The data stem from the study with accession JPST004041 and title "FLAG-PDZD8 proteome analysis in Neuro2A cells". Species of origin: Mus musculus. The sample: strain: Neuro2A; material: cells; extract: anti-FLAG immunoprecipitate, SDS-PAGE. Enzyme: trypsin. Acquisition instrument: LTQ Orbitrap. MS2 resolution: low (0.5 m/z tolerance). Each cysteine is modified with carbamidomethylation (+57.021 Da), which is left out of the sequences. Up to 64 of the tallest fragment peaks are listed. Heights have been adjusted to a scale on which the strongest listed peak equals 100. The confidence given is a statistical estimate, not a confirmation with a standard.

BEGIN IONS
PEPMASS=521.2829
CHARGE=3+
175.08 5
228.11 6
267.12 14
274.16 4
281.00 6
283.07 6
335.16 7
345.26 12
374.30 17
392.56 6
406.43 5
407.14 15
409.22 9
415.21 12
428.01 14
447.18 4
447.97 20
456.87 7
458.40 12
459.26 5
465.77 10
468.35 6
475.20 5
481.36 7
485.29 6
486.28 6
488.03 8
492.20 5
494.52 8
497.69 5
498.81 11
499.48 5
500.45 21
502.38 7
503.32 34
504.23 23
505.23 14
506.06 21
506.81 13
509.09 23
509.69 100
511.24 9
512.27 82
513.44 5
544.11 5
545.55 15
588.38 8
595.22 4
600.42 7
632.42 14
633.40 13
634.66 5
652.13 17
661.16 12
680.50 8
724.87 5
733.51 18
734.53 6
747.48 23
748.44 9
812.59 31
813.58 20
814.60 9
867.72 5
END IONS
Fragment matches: 175.08 y1 +R, 274.16 y2 +V, 345.26 y3 +A, 458.40 y4 +L, 545.55 y5 +S, 632.42 y6 +S, 733.51 y7 +T, 488.03 y9++ +LQ, 661.16 y12++ +N[Deamidated]AC, 724.87 y13++ +K, 588.38 b5, 415.21 b7++ +LQ, 465.77 b8++ +T, 509.69 b9++ +S, 500.45 b9-H2O++, 734.53 y7 M+1
Peptide call: IKN[Deamidated]ACLQTSSLAVR (0.95)
Modifications: deamidation on N3
Elemental formula: C65H116N20O22S
Mass error: -1.6 ppm
Share of listed intensity explained: 31%
Cleavages seen: 10 of 13
Organism: Mus musculus
Observed mass: 1560.827 Da
Order not shown by the fragments: N3-C5, L6-Q7